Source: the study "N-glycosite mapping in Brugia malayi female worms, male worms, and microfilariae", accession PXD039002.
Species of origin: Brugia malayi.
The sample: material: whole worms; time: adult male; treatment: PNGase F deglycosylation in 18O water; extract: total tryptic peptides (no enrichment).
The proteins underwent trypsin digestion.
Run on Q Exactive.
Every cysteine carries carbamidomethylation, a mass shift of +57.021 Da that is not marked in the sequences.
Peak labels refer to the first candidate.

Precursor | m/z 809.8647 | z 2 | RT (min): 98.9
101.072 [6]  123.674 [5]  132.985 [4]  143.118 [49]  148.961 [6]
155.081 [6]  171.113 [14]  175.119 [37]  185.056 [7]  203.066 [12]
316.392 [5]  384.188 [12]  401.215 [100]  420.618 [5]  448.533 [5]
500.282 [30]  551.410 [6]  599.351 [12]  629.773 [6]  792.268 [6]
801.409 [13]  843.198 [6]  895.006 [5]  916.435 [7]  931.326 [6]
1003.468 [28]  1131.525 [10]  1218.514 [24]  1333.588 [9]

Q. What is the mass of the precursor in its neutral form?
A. It is 1617.715 Da, since (m/z − 1.00728) × 2 gives that value.

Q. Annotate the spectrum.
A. 175.119 -> y1 +R, 401.215 -> y3 +PE, 500.282 -> y4 +V, 599.351 -> y5 +V, 801.409 -> y7 +SD, 916.435 -> y8 +D, 1003.468 -> y9 +S, 1131.525 -> y10 +Q, 1333.588 -> y12 +SD, 171.113 -> b2 +GI, 1218.514 -> b12, 384.188 -> y3-NH3, 143.118 -> a2, 185.056 -> int. DS-H2O, 203.066 -> int. DS, 101.072 -> Imm-Q

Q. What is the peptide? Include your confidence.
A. GIDSDQSDSDVVPER
How sure: 99%

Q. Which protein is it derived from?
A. Bm12983 (Bm12983, A0A0J9Y6B5), residues 383 to 397.